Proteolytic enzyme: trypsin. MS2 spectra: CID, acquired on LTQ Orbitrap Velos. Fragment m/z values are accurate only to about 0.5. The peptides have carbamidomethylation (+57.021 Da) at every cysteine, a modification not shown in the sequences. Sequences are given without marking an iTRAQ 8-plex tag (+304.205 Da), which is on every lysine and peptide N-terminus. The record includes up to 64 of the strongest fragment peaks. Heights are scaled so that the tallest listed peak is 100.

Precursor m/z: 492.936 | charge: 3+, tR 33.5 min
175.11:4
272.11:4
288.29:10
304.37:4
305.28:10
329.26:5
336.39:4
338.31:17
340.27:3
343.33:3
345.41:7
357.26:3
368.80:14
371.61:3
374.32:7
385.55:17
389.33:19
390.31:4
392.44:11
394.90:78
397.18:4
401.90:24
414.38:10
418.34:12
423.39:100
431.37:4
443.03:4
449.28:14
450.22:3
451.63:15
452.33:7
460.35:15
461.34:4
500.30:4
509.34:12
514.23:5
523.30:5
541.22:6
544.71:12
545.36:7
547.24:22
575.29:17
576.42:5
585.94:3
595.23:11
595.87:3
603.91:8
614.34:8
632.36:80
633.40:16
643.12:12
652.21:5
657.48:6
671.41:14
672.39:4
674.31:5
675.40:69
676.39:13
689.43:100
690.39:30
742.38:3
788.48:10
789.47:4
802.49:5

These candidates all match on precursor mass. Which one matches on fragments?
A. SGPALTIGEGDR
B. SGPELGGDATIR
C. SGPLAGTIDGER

Pick B, SGPELGGDATIR.

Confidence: 0.99
Peak assignments:
m/z 423.39: b6^2
m/z 689.43: y7
m/z 632.36: y6
m/z 394.90: b5^2
m/z 675.40: b4
m/z 690.39: y7 13C
m/z 401.90: y8^2
m/z 389.33: y3
m/z 575.29: y5
m/z 633.40: y6 13C
m/z 460.35: y4
m/z 671.41: y7-H2O
m/z 449.28: b2
m/z 676.39: b4 13C
m/z 544.71: b9^2
m/z 509.34: b8^2
m/z 643.12: b11-H2O^2
m/z 595.23: b10^2
m/z 788.48: b5
m/z 288.29: y2
m/z 414.38: b6-H2O^2
m/z 614.34: y6-H2O
m/z 345.41: y7^2
m/z 657.48: b4-H2O
m/z 802.49: y8
m/z 576.42: y5 13C
m/z 431.37: b2-H2O
m/z 175.11: y1
m/z 461.34: y4 13C
m/z 789.47: b5 13C
m/z 390.31: y3 13C
m/z 450.22: b2 13C